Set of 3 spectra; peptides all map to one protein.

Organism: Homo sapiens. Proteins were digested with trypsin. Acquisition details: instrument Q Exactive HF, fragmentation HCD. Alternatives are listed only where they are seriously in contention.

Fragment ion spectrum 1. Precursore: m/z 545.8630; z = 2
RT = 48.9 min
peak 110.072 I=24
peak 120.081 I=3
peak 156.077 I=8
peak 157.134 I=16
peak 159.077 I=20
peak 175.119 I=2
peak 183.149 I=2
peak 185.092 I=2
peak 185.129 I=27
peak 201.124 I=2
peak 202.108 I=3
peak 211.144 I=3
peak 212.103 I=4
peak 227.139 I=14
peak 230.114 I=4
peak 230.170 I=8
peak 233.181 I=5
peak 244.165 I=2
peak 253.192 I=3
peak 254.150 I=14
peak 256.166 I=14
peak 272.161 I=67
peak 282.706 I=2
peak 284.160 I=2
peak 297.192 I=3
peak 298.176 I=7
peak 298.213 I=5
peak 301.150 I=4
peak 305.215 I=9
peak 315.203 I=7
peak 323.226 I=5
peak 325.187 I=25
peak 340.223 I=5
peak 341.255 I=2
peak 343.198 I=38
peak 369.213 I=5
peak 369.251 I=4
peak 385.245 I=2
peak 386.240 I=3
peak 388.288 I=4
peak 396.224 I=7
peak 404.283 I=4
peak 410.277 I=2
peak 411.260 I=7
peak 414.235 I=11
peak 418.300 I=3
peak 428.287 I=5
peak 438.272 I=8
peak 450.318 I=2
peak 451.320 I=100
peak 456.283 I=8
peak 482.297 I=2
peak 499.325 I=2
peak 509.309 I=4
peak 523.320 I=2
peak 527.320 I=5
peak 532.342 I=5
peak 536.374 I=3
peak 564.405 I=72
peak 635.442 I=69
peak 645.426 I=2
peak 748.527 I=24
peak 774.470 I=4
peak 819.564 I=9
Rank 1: SALALAIK(tmtpro) - very strong, 99%
Fragment ions:
ion	m/z
y(1)	451.320
y(2)	564.405
y(3)	635.442
b(3)	272.161
b(4)	343.198
AL internal	185.129
b(4)-H2O	325.187
y(4)	748.527
b(2)	159.077
AL-CO internal	157.134
b(3)-H2O	254.150
ALA internal	256.166
intact tag	305.215
y(5)	819.564
b(5)	456.283
b(5)-H2O	438.272
a(4)	315.203
LAL internal	298.213
a(5)	428.287
b(6)	527.320
b(6)-H2O	509.309
ALAL internal	369.251
a(3)	244.165
a(6)	499.325

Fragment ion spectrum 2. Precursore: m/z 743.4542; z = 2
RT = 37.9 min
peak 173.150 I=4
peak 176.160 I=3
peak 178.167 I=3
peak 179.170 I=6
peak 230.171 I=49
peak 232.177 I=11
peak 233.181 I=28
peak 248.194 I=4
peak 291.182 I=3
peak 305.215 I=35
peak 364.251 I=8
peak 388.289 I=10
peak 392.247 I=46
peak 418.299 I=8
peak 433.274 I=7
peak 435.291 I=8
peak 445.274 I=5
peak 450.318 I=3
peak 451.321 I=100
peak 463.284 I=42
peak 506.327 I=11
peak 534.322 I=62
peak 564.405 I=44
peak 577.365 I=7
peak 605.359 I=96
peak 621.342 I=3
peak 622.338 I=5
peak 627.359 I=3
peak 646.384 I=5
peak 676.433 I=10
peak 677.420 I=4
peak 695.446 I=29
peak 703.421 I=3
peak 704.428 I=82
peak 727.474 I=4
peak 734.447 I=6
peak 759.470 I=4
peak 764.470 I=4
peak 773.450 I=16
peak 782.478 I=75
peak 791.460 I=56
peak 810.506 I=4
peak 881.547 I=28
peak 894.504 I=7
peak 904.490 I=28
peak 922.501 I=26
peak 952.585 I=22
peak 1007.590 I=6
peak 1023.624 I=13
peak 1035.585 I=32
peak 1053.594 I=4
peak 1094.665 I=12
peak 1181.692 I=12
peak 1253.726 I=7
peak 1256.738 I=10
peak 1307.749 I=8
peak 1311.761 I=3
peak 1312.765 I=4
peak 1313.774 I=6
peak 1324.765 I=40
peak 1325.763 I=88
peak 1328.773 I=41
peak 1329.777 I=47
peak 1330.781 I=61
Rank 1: (tmtpro)-SAAAVSMLK(tmtpro) - very strong, 99%
Fragment ions:
ion	m/z
y(1)	451.321
b(4)	605.359
b(5)	704.428
y(4)	782.478
b(3)	534.322
b(6)	791.460
b(1)	392.247
y(2)	564.405
b(2)	463.284
intact tag	305.215
b(8)	1035.585
y(3)	695.446
b(7)-H2O	904.490
y(5)	881.547
b(7)	922.501
y(6)	952.585
b(6)-H2O	773.450
y(7)	1023.624
y(8)	1094.665
a(3)	506.327
a(5)	676.433
a(2)	435.291
a(1)	364.251
a(4)	577.365
a(7)	894.504
prec-H2O 2+	734.447
a(8)	1007.590
b(2)-H2O	445.274
y(4)-H2O	764.470

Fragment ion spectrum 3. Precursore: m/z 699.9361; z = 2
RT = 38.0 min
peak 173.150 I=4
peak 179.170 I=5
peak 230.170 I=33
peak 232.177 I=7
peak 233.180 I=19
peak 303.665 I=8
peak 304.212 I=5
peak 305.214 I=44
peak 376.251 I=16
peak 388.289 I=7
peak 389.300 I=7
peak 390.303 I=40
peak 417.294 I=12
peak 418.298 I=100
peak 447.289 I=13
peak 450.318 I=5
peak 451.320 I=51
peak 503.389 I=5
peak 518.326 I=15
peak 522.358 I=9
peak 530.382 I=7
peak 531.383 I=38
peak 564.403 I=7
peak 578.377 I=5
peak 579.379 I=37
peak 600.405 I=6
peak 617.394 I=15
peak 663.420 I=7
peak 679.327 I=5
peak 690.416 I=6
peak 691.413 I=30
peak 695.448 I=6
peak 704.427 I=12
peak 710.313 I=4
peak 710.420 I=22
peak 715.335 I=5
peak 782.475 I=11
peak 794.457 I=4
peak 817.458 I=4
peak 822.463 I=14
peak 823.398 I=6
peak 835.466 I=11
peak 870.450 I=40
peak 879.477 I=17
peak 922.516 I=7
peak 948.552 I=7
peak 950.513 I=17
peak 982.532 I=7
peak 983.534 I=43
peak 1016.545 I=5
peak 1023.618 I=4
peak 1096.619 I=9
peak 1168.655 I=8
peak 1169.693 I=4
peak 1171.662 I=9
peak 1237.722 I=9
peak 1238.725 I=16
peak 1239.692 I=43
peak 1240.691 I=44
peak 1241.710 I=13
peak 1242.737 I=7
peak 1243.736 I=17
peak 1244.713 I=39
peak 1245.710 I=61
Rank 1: (tmtpro)-AAAVSMLK(tmtpro) - very strong, 99%
Fragment ions:
ion	m/z
y(1)	451.320
intact tag	305.214
b(1)	376.251
b(3)	518.326
b(4)	617.394
b(2)	447.289
b(5)	704.427
y(4)	782.475
b(6)	835.466
b(7)	948.552
y(2)	564.403
y(3)	695.448
b(6)-H2O	817.458
y(7)	1023.618

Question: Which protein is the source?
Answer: Proteasome subunit alpha type-4 (PSMA4, P25789).

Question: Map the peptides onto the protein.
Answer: SAAAVSMLK (168-176), AAAVSMLK (169-176), SALALAIK (188-195).

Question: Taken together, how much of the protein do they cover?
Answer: 17 of 261 residues; coverage 7%.